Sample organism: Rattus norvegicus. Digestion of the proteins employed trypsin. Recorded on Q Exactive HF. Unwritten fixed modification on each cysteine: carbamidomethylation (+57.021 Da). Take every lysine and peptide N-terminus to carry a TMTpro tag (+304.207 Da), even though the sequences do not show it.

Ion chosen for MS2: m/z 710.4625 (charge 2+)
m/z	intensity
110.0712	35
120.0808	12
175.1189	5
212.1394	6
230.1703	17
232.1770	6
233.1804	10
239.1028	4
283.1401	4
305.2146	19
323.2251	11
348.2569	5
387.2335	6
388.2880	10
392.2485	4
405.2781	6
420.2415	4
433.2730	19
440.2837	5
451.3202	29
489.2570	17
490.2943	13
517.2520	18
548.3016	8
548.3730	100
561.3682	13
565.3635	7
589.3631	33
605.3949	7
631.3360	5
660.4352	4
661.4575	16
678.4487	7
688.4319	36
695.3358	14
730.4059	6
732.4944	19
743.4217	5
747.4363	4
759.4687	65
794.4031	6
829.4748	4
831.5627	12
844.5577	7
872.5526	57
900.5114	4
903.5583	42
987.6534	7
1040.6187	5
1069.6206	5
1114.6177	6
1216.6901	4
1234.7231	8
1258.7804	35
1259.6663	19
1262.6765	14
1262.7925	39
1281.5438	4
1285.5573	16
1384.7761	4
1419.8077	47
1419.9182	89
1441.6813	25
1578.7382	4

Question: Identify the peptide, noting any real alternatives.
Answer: QGVVALPK
Assignment confidence: very strong, 99%

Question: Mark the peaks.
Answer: 305.2146 cleaved tag; 405.2781 a1; 433.2730 b1; 451.3202 y1; 490.2943 b2; 548.3730 y2; 561.3682 a3; 589.3631 b3; 660.4352 a4; 661.4575 y3; 688.4319 b4; 732.4944 y4; 759.4687 b5; 831.5627 y5; 844.5577 a6; 872.5526 b6; 987.6534 y7; 1419.9182 precursor

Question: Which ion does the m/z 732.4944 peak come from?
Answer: The peak at m/z 732.4944 is the ion y4, which here means the last 4 residues (ALPK), charge 1+.

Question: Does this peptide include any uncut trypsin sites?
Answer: None were missed.